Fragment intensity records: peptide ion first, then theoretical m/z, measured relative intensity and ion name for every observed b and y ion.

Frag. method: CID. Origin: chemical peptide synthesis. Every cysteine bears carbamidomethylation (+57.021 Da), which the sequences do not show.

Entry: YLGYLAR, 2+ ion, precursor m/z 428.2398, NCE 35
{175.119, 32} y1
{246.156, 27} y2
{277.155, 372} b2
{290.166, 2} y5^2
{334.176, 77} b3
{359.240, 65} y3
{497.239, 29} b4
{522.303, 39} y4
{579.325, 999} y5
{610.324, 44} b5
{681.361, 28} b6
{692.409, 28} y6

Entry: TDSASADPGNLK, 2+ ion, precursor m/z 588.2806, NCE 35
{217.082, 155} b2
{260.197, 49} y2
{304.114, 87} b3
{322.174, 5} y6^2
{374.240, 13} y3
{375.151, 119} b4
{401.209, 18} y8^2
{431.261, 18} y4
{436.727, 3} y9^2
{462.183, 155} b5
{480.243, 205} y10^2
{528.314, 999} y5
{533.220, 176} b6
{537.757, 14} y11^2
{643.341, 577} y6
{648.247, 500} b7
{714.378, 494} y7
{745.300, 4} b8
{801.410, 862} y8
{802.321, 248} b9
{872.447, 208} y9
{916.364, 66} b10
{959.479, 422} y10
{1029.448, 67} b11
{1074.506, 5} y11

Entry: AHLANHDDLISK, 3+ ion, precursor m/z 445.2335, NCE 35
{147.113, 13} y1
{174.118, 1} y3^2
{209.103, 239} b2
{230.660, 1} y4^2
{234.145, 43} y2
{254.137, 1} b5^2
{288.174, 1} y5^2
{322.187, 111} b3
{322.667, 111} b6^2
{345.687, 3} y6^2
{347.229, 14} y3
{393.224, 9} b4
{414.217, 57} y7^2
{437.694, 36} b8^2
{460.313, 42} y4
{471.238, 35} y8^2
{494.236, 69} b9^2
{507.267, 200} b5
{550.778, 37} b10^2
{563.299, 999} y10^2
{575.340, 78} y5
{594.294, 57} b11^2
{631.828, 24} y11^2
{644.326, 2} b6
{690.367, 107} y6
{759.353, 1} b7
{827.426, 10} y7
{874.380, 6} b8
{941.469, 5} y8
{987.464, 16} b9
{1012.506, 2} y9
{1100.548, 1} b10
{1125.590, 1} y10

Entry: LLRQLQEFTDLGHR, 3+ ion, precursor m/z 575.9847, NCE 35
{175.119, 7} y1
{185.103, 3} y3^2
{192.142, 1} b3^2
{227.175, 63} b2
{241.645, 13} y4^2
{256.171, 1} b4^2
{299.159, 8} y5^2
{312.178, 12} y2
{349.683, 11} y6^2
{369.199, 63} y3
{376.742, 10} b6^2
{383.277, 8} b3
{423.217, 27} y7^2
{441.264, 31} b7^2
{482.283, 38} y4
{487.738, 13} y8^2
{511.335, 13} b4
{514.798, 26} b8^2
{551.767, 11} y9^2
{565.322, 23} b9^2
{597.310, 62} y5
{622.835, 30} b10^2
{624.419, 25} b5
{672.339, 2} y11^2
{679.377, 12} b11^2
{698.358, 100} y6
{707.888, 3} b12^2
{750.389, 999} y12^2
{752.478, 29} b6
{776.418, 22} b13^2
{806.931, 56} y13^2
{845.426, 38} y7
{881.520, 38} b7
{974.469, 25} y8
{1028.589, 11} b8
{1102.528, 1} y9
{1129.636, 3} b9
{1244.663, 12} b10
{1357.747, 1} b11
{1414.769, 2} b12

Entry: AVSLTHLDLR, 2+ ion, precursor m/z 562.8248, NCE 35
{171.113, 12} b2
{175.119, 26} y1
{258.145, 27} b3
{288.203, 804} y2
{305.171, 1} b6^2
{327.190, 20} y5^2
{371.229, 6} b4
{377.714, 27} y6^2
{403.230, 49} y3
{419.227, 1} b8^2
{434.256, 45} y7^2
{472.277, 25} b5
{477.772, 420} y8^2
{516.314, 78} y4
{527.306, 40} y9^2
{609.336, 37} b6
{653.373, 191} y5
{722.420, 58} b7
{754.421, 223} y6
{837.446, 999} b8
{867.505, 40} y7
{950.531, 19} b9
{954.537, 143} y8
{1053.605, 1} y9

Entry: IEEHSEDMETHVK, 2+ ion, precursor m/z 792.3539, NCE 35
{243.134, 20} b2
{246.181, 46} y2
{363.159, 20} b6^2
{372.177, 15} b3
{383.240, 118} y3
{430.203, 26} y7^2
{484.288, 435} y4
{486.192, 36} b8^2
{509.235, 313} b4
{538.240, 15} y9^2
{596.267, 193} b5
{601.237, 21} b10^2
{606.769, 721} y10^2
{613.330, 115} y5
{669.767, 886} b11^2
{671.291, 999} y11^2
{719.301, 789} b12^2
{725.310, 202} b6
{735.812, 96} y12^2
{744.371, 523} y6
{840.337, 505} b7
{859.398, 283} y7
{971.378, 189} b8
{988.440, 449} y8
{1075.472, 909} y9
{1100.420, 260} b9
{1201.468, 123} b10
{1212.531, 175} y10
{1338.527, 136} b11
{1341.574, 79} y11
{1437.595, 84} b12

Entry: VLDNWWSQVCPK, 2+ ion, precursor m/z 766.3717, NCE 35
{244.166, 132} y2
{328.187, 30} b3
{404.196, 597} y3
{442.230, 61} b4
{503.265, 222} y4
{545.761, 19} y8^2
{602.782, 47} y9^2
{628.309, 345} b5
{631.323, 185} y5
{660.296, 100} y10^2
{716.838, 61} y11^2
{718.355, 779} y6
{814.388, 207} b6
{901.420, 37} b7
{904.435, 999} y7
{1029.479, 95} b8
{1090.514, 204} y8
{1128.547, 361} b9
{1204.557, 121} y9
{1288.578, 245} b10
{1319.584, 210} y10
{1385.631, 13} b11
{1432.668, 1} y11

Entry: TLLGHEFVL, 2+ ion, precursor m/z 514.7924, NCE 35
{215.139, 150} b2
{231.170, 89} y2
{326.177, 54} b6^2
{328.223, 31} b3
{351.184, 1} y6^2
{378.239, 9} y3
{385.245, 4} b4
{399.711, 46} b7^2
{407.727, 58} y7^2
{449.245, 610} b8^2
{464.269, 11} y8^2
{507.281, 10} y4
{522.303, 13} b5
{644.340, 7} y5
{651.346, 17} b6
{701.362, 112} y6
{798.414, 286} b7
{814.446, 415} y7
{897.483, 999} b8
{927.530, 1} y8

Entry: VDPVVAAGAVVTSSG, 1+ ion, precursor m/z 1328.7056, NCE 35
{411.224, 6} b4
{450.219, 5} y5
{510.292, 10} b5
{549.288, 3} y6
{581.329, 10} b6
{620.325, 6} y7
{652.366, 35} b7
{677.346, 21} y8
{709.388, 55} b8
{748.384, 45} y9
{780.425, 442} b9
{819.421, 58} y10
{879.493, 999} b10
{918.489, 32} y11
{978.562, 721} b11
{1017.557, 7} y12
{1079.609, 331} b12
{1114.610, 102} y13
{1166.642, 165} b13
{1253.674, 272} b14

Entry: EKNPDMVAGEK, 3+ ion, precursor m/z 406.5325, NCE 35
{147.113, 206} y1
{167.092, 3} y3^2
{202.611, 287} y4^2
{235.124, 7} b4^2
{252.145, 519} y5^2
{258.145, 240} b2
{276.155, 165} y2
{292.637, 25} b5^2
{317.665, 212} y6^2
{333.177, 999} y3
{358.158, 18} b6^2
{372.188, 23} b3
{404.214, 22} y4
{423.705, 140} y8^2
{443.210, 56} b8^2
{480.726, 27} y9^2
{503.282, 853} y5
{536.242, 24} b10^2
{584.267, 19} b5
{634.323, 441} y6
{715.308, 18} b6
{749.350, 3} y7
{814.376, 3} b7
{846.403, 1} y8
{942.435, 3} b9

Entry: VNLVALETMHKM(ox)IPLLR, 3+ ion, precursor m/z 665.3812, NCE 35
{201.147, 11} y3^2
{214.119, 83} b2
{249.674, 1} y4^2
{288.203, 5} y2
{327.203, 132} b3
{401.287, 7} y3
{426.271, 45} b4
{443.781, 29} y7^2
{497.308, 22} b5
{498.340, 68} y4
{512.310, 28} y8^2
{554.795, 6} b10^2
{577.830, 26} y9^2
{610.392, 28} b6
{611.424, 36} y5
{618.842, 5} b11^2
{628.354, 95} y10^2
{692.876, 169} y11^2
{739.435, 8} b7
{749.418, 222} y12^2
{758.459, 30} y6
{784.936, 999} y13^2
{797.428, 7} b14^2
{834.470, 695} y14^2
{840.483, 15} b8
{853.970, 9} b15^2
{886.554, 16} y7
{891.012, 548} y15^2
{910.512, 20} b16^2
{948.034, 100} y16^2
{971.523, 5} b9
{1023.613, 5} y8
{1108.582, 14} b10
{1154.654, 1} y9
{1236.677, 6} b11
{1255.701, 1} y10
{1384.744, 1} y11
{1706.933, 1} b15